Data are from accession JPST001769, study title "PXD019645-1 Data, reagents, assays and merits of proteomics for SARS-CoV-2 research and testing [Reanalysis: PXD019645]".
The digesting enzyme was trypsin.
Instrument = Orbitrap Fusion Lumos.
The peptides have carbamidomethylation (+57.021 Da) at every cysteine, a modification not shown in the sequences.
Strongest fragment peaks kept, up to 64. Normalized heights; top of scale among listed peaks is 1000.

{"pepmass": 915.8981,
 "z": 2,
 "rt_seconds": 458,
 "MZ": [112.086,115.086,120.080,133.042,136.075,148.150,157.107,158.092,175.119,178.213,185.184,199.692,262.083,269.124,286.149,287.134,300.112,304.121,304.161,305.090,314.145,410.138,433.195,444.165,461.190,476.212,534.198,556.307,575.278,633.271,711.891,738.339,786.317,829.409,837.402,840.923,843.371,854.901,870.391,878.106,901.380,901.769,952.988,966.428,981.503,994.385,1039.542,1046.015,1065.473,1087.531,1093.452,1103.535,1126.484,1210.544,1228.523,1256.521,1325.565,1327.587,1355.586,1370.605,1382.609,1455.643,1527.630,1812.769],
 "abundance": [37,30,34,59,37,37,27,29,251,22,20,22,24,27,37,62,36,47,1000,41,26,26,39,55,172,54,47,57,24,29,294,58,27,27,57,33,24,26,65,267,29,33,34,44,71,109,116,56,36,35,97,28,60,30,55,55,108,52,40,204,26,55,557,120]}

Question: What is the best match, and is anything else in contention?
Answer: SGCRPFCEVYVGDER
Confidence: high, 99%

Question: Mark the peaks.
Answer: 175.119 is y1 | 304.161 is y2 | 476.212 is y4 | 575.278 is y5 | 738.339 is y6 | 837.402 is y7 | 1126.484 is y9 | 1370.605 is y11 | 305.090 is b3 | 461.190 is b4 | 994.385 is b8 | 1093.452 is b9 | 1256.521 is b10 | 1355.586 is b11 | 1527.630 is b13 | 157.107 is y1-H2O | 158.092 is y1-NH3 | 286.149 is y2-H2O | 287.134 is y2-NH3 | 444.165 is b4-NH3 | 433.195 is a4 | 1228.523 is a10 | 1327.587 is a11 | 534.198 is internal-PFCE | 633.271 is internal-PFCEV | 112.086 is imm. R-NH3 | 120.080 is imm. F | 133.042 is imm. C(cam) | 136.075 is imm. Y

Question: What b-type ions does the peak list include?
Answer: b3, b4, b8, b9, b10, b11 and b13.

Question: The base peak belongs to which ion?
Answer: At m/z 304.161 the ion is y2, which denotes the last 2 residues (ER), charge 1+.

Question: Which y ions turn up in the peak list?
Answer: y1, y2, y4, y5, y6, y7, y9 and y11.

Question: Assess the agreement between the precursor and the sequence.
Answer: A theoretical m/z of 915.8985 puts the error at -0.5 ppm.